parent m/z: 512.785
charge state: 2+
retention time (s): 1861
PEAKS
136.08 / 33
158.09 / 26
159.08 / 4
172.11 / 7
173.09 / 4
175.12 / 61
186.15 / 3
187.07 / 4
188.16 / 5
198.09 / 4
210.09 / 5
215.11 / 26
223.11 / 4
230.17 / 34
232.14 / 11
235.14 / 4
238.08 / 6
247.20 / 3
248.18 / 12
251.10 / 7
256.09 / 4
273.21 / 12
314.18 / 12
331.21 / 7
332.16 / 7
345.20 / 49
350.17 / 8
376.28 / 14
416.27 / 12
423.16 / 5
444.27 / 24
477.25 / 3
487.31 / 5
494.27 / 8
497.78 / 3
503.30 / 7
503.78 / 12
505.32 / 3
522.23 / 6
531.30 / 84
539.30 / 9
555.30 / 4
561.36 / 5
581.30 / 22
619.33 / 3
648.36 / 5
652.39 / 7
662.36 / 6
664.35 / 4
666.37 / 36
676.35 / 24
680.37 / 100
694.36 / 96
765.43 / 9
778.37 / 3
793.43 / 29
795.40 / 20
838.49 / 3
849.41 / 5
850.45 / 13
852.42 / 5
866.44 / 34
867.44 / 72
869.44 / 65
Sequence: [+229.1629]-DVSYVGR, confident
Modifications: a TMT 6/10/11-plex tag on the N-terminus
Molecular formula: C42[13C]4H74N11[15N]O14
Explained intensity: 68%
Cleavages seen: 6 of 6
Species: Drosophila melanogaster
Neutral mass: 1023.555 Da
Residues the ladder does not order: none
Marked peaks: 136.08 [Y immonium] | 158.09 [y1-NH3] | 175.12 [y1] | 215.11 [y2-NH3] | 223.11 [internal SY-CO] | 230.17 [whole tag] | 232.14 [y2] | 251.10 [internal SY] | 314.18 [y3-NH3] | 331.21 [y3] | 332.16 [internal VSY-H2O] | 345.20 [b1] | 350.17 [internal VSY] | 416.27 [a2] | 444.27 [b2] | 477.25 [y4-NH3] | 494.27 [y4] | 503.30 [a3] | 503.78 [parent-H2O(2+)] | 531.30 [b3] | 581.30 [y5] | 662.36 [y6-H2O] | 666.37 [a4] | 676.35 [b4-H2O] | 680.37 [y6] | 694.36 [b4] | 765.43 [a5] | 793.43 [b5] | 850.45 [b6]

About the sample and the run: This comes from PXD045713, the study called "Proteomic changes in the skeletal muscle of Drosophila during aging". The sample was obtained from Drosophila melanogaster. The sample: run type: fraction series; strain: w1118; material: thorax (skeletal muscle), male; mixed conditions: age 1 week and 8 weeks; fraction: 11. Digestion was done with trypsin. The peptide ions were fragmented by HCD; the mass spectrometer was Orbitrap Fusion.